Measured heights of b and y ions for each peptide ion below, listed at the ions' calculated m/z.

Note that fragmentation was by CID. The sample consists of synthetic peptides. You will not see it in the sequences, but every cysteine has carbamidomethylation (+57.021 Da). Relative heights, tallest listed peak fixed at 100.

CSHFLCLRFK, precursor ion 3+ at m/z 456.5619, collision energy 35
mass_to_charge=147.113 | rel=3 | id=y1
mass_to_charge=248.070 | rel=6 | id=b2
mass_to_charge=294.181 | rel=3 | id=y2
mass_to_charge=323.144 | rel=6 | id=b5(2+)
mass_to_charge=362.202 | rel=10 | id=y5(2+)
mass_to_charge=385.129 | rel=10 | id=b3
mass_to_charge=403.160 | rel=10 | id=b6(2+)
mass_to_charge=418.744 | rel=16 | id=y6(2+)
mass_to_charge=450.282 | rel=19 | id=y3
mass_to_charge=492.278 | rel=26 | id=y7(2+)
mass_to_charge=532.197 | rel=6 | id=b4
mass_to_charge=537.752 | rel=16 | id=b8(2+)
mass_to_charge=560.808 | rel=100 | id=y8(2+)
mass_to_charge=563.366 | rel=74 | id=y4
mass_to_charge=604.324 | rel=26 | id=y9(2+)
mass_to_charge=611.286 | rel=32 | id=b9(2+)
mass_to_charge=645.281 | rel=10 | id=b5
mass_to_charge=723.397 | rel=19 | id=y5
mass_to_charge=836.481 | rel=3 | id=y6

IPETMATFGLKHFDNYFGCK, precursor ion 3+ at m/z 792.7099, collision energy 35
mass_to_charge=511.233 | rel=5 | id=y4
mass_to_charge=594.251 | rel=45 | id=y9(2+)
mass_to_charge=643.312 | rel=5 | id=b6
mass_to_charge=658.298 | rel=10 | id=y10(2+)
mass_to_charge=663.847 | rel=5 | id=b12(2+)
mass_to_charge=674.297 | rel=5 | id=y5
mass_to_charge=737.382 | rel=20 | id=b13(2+)
mass_to_charge=743.351 | rel=25 | id=y12(2+)
mass_to_charge=744.360 | rel=5 | id=b7
mass_to_charge=816.885 | rel=20 | id=y13(2+)
mass_to_charge=867.409 | rel=25 | id=y14(2+)
mass_to_charge=903.367 | rel=70 | id=y7
mass_to_charge=933.448 | rel=5 | id=b16(2+)
mass_to_charge=948.450 | rel=5 | id=b9
mass_to_charge=968.448 | rel=40 | id=y16(2+)
mass_to_charge=1006.982 | rel=5 | id=b17(2+)
mass_to_charge=1018.971 | rel=100 | id=y17(2+)
mass_to_charge=1050.435 | rel=20 | id=y8
mass_to_charge=1061.534 | rel=5 | id=b10
mass_to_charge=1083.493 | rel=100 | id=y18(2+)
mass_to_charge=1115.508 | rel=10 | id=b19(2+)
mass_to_charge=1132.019 | rel=75 | id=y19(2+)
mass_to_charge=1187.494 | rel=15 | id=y9
mass_to_charge=1189.629 | rel=10 | id=b11

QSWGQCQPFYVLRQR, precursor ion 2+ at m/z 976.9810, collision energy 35
mass_to_charge=303.178 | rel=13 | id=y2
mass_to_charge=402.177 | rel=7 | id=b3
mass_to_charge=459.199 | rel=17 | id=b4
mass_to_charge=491.285 | rel=7 | id=y7(2+)
mass_to_charge=539.811 | rel=17 | id=y8(2+)
mass_to_charge=572.363 | rel=13 | id=y4
mass_to_charge=587.257 | rel=13 | id=b5
mass_to_charge=603.841 | rel=17 | id=y9(2+)
mass_to_charge=671.431 | rel=20 | id=y5
mass_to_charge=683.856 | rel=17 | id=y10(2+)
mass_to_charge=747.288 | rel=13 | id=b6
mass_to_charge=776.396 | rel=43 | id=y12(2+)
mass_to_charge=825.896 | rel=7 | id=b13(2+)
mass_to_charge=834.494 | rel=30 | id=y6
mass_to_charge=869.436 | rel=100 | id=y13(2+)
mass_to_charge=875.346 | rel=20 | id=b7
mass_to_charge=889.925 | rel=87 | id=b14(2+)
mass_to_charge=912.952 | rel=97 | id=y14(2+)
mass_to_charge=981.563 | rel=3 | id=y7
mass_to_charge=1078.616 | rel=57 | id=y8
mass_to_charge=1119.468 | rel=7 | id=b9
mass_to_charge=1206.674 | rel=27 | id=y9
mass_to_charge=1282.531 | rel=3 | id=b10
mass_to_charge=1366.705 | rel=10 | id=y10
mass_to_charge=1381.599 | rel=7 | id=b11
mass_to_charge=1494.763 | rel=7 | id=y11
mass_to_charge=1650.785 | rel=23 | id=b13
mass_to_charge=1778.843 | rel=63 | id=b14

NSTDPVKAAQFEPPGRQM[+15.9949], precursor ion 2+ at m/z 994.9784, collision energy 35
mass_to_charge=418.157 | rel=1 | id=b4
mass_to_charge=604.287 | rel=3 | id=y5
mass_to_charge=614.278 | rel=6 | id=b6
mass_to_charge=688.343 | rel=6 | id=y12(2+)
mass_to_charge=701.340 | rel=100 | id=y6
mass_to_charge=742.373 | rel=7 | id=b7
mass_to_charge=786.404 | rel=48 | id=y14(2+)
mass_to_charge=813.410 | rel=7 | id=b8
mass_to_charge=830.383 | rel=21 | id=y7
mass_to_charge=843.917 | rel=3 | id=y15(2+)
mass_to_charge=848.426 | rel=6 | id=b16(2+)
mass_to_charge=884.447 | rel=6 | id=b9
mass_to_charge=894.441 | rel=4 | id=y16(2+)
mass_to_charge=912.455 | rel=9 | id=b17(2+)
mass_to_charge=937.957 | rel=3 | id=y17(2+)
mass_to_charge=977.451 | rel=25 | id=y8
mass_to_charge=1012.506 | rel=3 | id=b10
mass_to_charge=1105.510 | rel=7 | id=y9
mass_to_charge=1159.574 | rel=6 | id=b11
mass_to_charge=1176.547 | rel=13 | id=y10
mass_to_charge=1247.584 | rel=18 | id=y11
mass_to_charge=1288.617 | rel=49 | id=b12
mass_to_charge=1375.679 | rel=6 | id=y12
mass_to_charge=1385.670 | rel=1 | id=b13
mass_to_charge=1571.800 | rel=3 | id=y14

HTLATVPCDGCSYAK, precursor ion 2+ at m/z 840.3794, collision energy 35
mass_to_charge=239.114 | rel=1 | id=b2
mass_to_charge=352.198 | rel=2 | id=b3
mass_to_charge=423.235 | rel=4 | id=b4
mass_to_charge=468.245 | rel=3 | id=y4
mass_to_charge=524.283 | rel=3 | id=b5
mass_to_charge=529.208 | rel=1 | id=y9(2+)
mass_to_charge=578.742 | rel=3 | id=y10(2+)
mass_to_charge=606.760 | rel=14 | id=b11(2+)
mass_to_charge=623.351 | rel=26 | id=b6
mass_to_charge=628.276 | rel=2 | id=y5
mass_to_charge=685.297 | rel=12 | id=y6
mass_to_charge=767.327 | rel=1 | id=b14(2+)
mass_to_charge=800.324 | rel=5 | id=y7
mass_to_charge=995.461 | rel=6 | id=b9
mass_to_charge=1057.408 | rel=100 | id=y9
mass_to_charge=1156.476 | rel=12 | id=y10
mass_to_charge=1257.524 | rel=12 | id=y11
mass_to_charge=1328.561 | rel=9 | id=y12
mass_to_charge=1441.645 | rel=16 | id=y13
mass_to_charge=1462.609 | rel=1 | id=b13
mass_to_charge=1533.646 | rel=2 | id=b14
mass_to_charge=1542.693 | rel=2 | id=y14

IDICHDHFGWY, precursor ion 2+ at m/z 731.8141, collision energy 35
mass_to_charge=342.202 | rel=2 | id=b3
mass_to_charge=368.160 | rel=8 | id=y2
mass_to_charge=377.663 | rel=1 | id=b6(2+)
mass_to_charge=425.182 | rel=3 | id=y3
mass_to_charge=446.193 | rel=1 | id=b7(2+)
mass_to_charge=502.233 | rel=3 | id=b4
mass_to_charge=519.727 | rel=4 | id=b8(2+)
mass_to_charge=548.237 | rel=23 | id=b9(2+)
mass_to_charge=561.217 | rel=6 | id=y8(2+)
mass_to_charge=572.250 | rel=10 | id=y4
mass_to_charge=617.759 | rel=45 | id=y9(2+)
mass_to_charge=639.292 | rel=6 | id=b5
mass_to_charge=641.277 | rel=100 | id=b10(2+)
mass_to_charge=675.272 | rel=11 | id=y10(2+)
mass_to_charge=709.309 | rel=13 | id=y5
mass_to_charge=754.319 | rel=9 | id=b6
mass_to_charge=824.336 | rel=7 | id=y6
mass_to_charge=891.378 | rel=24 | id=b7
mass_to_charge=961.395 | rel=12 | id=y7
mass_to_charge=1038.446 | rel=20 | id=b8
mass_to_charge=1095.468 | rel=19 | id=b9
mass_to_charge=1121.426 | rel=10 | id=y8
mass_to_charge=1234.510 | rel=2 | id=y9
mass_to_charge=1281.547 | rel=2 | id=b10

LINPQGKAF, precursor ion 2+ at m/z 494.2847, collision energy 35
mass_to_charge=166.086 | rel=12 | id=y1
mass_to_charge=227.175 | rel=36 | id=b2
mass_to_charge=237.123 | rel=6 | id=y2
mass_to_charge=324.179 | rel=7 | id=y6(2+)
mass_to_charge=341.218 | rel=48 | id=b3
mass_to_charge=365.218 | rel=2 | id=y3
mass_to_charge=381.201 | rel=49 | id=y7(2+)
mass_to_charge=411.745 | rel=17 | id=b8(2+)
mass_to_charge=422.240 | rel=8 | id=y4
mass_to_charge=437.743 | rel=1 | id=y8(2+)
mass_to_charge=438.271 | rel=5 | id=b4
mass_to_charge=550.298 | rel=2 | id=y5
mass_to_charge=566.330 | rel=3 | id=b5
mass_to_charge=623.351 | rel=1 | id=b6
mass_to_charge=647.351 | rel=99 | id=y6
mass_to_charge=751.446 | rel=8 | id=b7
mass_to_charge=761.394 | rel=100 | id=y7
mass_to_charge=822.483 | rel=22 | id=b8
mass_to_charge=874.478 | rel=2 | id=y8

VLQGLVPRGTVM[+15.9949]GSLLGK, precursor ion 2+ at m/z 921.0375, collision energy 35
mass_to_charge=430.302 | rel=11 | id=y4
mass_to_charge=511.324 | rel=11 | id=b5
mass_to_charge=574.356 | rel=22 | id=y6
mass_to_charge=610.392 | rel=22 | id=b6
mass_to_charge=706.390 | rel=11 | id=b14(2+)
mass_to_charge=721.391 | rel=11 | id=y7
mass_to_charge=750.932 | rel=22 | id=y15(2+)
mass_to_charge=762.932 | rel=22 | id=b15(2+)
mass_to_charge=814.961 | rel=33 | id=y16(2+)
mass_to_charge=819.474 | rel=22 | id=b16(2+)
mass_to_charge=847.985 | rel=22 | id=b17(2+)
mass_to_charge=863.546 | rel=33 | id=b8
mass_to_charge=871.503 | rel=22 | id=y17(2+)
mass_to_charge=1021.615 | rel=11 | id=b10
mass_to_charge=1120.684 | rel=33 | id=b11
mass_to_charge=1231.683 | rel=100 | id=y12
mass_to_charge=1267.719 | rel=11 | id=b12
mass_to_charge=1330.751 | rel=22 | id=y13
mass_to_charge=1500.857 | rel=11 | id=y15
mass_to_charge=1524.857 | rel=22 | id=b15
mass_to_charge=1637.941 | rel=33 | id=b16
mass_to_charge=1694.962 | rel=22 | id=b17

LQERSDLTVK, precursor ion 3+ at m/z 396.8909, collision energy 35
mass_to_charge=147.113 | rel=3 | id=y1
mass_to_charge=242.150 | rel=14 | id=b2
mass_to_charge=347.229 | rel=3 | id=y3
mass_to_charge=365.180 | rel=4 | id=b6(2+)
mass_to_charge=371.193 | rel=1 | id=b3
mass_to_charge=409.740 | rel=6 | id=y7(2+)
mass_to_charge=460.313 | rel=4 | id=y4
mass_to_charge=472.246 | rel=2 | id=b8(2+)
mass_to_charge=474.261 | rel=100 | id=y8(2+)
mass_to_charge=521.780 | rel=1 | id=b9(2+)
mass_to_charge=538.291 | rel=81 | id=y9(2+)

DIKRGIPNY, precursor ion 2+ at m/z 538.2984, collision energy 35
mass_to_charge=182.081 | rel=1 | id=y1
mass_to_charge=229.118 | rel=2 | id=b2
mass_to_charge=296.124 | rel=6 | id=y2
mass_to_charge=357.213 | rel=1 | id=b3
mass_to_charge=390.740 | rel=5 | id=b7(2+)
mass_to_charge=393.177 | rel=68 | id=y3
mass_to_charge=424.243 | rel=18 | id=y7(2+)
mass_to_charge=447.761 | rel=19 | id=b8(2+)
mass_to_charge=480.785 | rel=72 | id=y8(2+)
mass_to_charge=506.261 | rel=1 | id=y4
mass_to_charge=513.314 | rel=3 | id=b4
mass_to_charge=570.336 | rel=2 | id=b5
mass_to_charge=683.420 | rel=100 | id=b6
mass_to_charge=719.383 | rel=5 | id=y6
mass_to_charge=780.473 | rel=5 | id=b7
mass_to_charge=847.478 | rel=7 | id=y7
mass_to_charge=894.516 | rel=2 | id=b8

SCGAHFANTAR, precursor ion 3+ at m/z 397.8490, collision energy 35
mass_to_charge=248.070 | rel=9 | id=b2
mass_to_charge=257.097 | rel=1 | id=b5(2+)
mass_to_charge=330.632 | rel=2 | id=b6(2+)
mass_to_charge=340.180 | rel=2 | id=y6(2+)
mass_to_charge=347.204 | rel=1 | id=y3
mass_to_charge=366.150 | rel=2 | id=b7(2+)
mass_to_charge=376.129 | rel=2 | id=b4
mass_to_charge=408.709 | rel=5 | id=y7(2+)
mass_to_charge=444.228 | rel=2 | id=y8(2+)
mass_to_charge=461.247 | rel=4 | id=y4
mass_to_charge=472.738 | rel=100 | id=y9(2+)
mass_to_charge=513.187 | rel=2 | id=b5
mass_to_charge=532.284 | rel=3 | id=y5
mass_to_charge=552.754 | rel=5 | id=y10(2+)
mass_to_charge=679.352 | rel=2 | id=y6

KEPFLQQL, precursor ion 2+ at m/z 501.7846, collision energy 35
mass_to_charge=258.145 | rel=26 | id=b2
mass_to_charge=260.160 | rel=35 | id=y2
mass_to_charge=308.179 | rel=3 | id=b5(2+)
mass_to_charge=355.198 | rel=5 | id=b3
mass_to_charge=372.208 | rel=30 | id=b6(2+)
mass_to_charge=388.219 | rel=40 | id=y3
mass_to_charge=436.237 | rel=82 | id=b7(2+)
mass_to_charge=615.350 | rel=91 | id=b5
mass_to_charge=648.372 | rel=6 | id=y5
mass_to_charge=743.409 | rel=88 | id=b6
mass_to_charge=745.424 | rel=100 | id=y6
mass_to_charge=871.467 | rel=47 | id=b7
mass_to_charge=874.467 | rel=2 | id=y7

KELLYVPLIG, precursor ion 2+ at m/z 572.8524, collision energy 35
mass_to_charge=189.123 | rel=5 | id=y2
mass_to_charge=324.192 | rel=3 | id=b5(2+)
mass_to_charge=399.260 | rel=31 | id=y4
mass_to_charge=422.252 | rel=2 | id=b7(2+)
mass_to_charge=478.794 | rel=10 | id=b8(2+)
mass_to_charge=484.313 | rel=8 | id=b4
mass_to_charge=498.329 | rel=22 | id=y5
mass_to_charge=535.336 | rel=100 | id=b9(2+)
mass_to_charge=647.376 | rel=23 | id=b5
mass_to_charge=661.392 | rel=3 | id=y6
mass_to_charge=746.445 | rel=35 | id=b6
mass_to_charge=956.582 | rel=28 | id=b8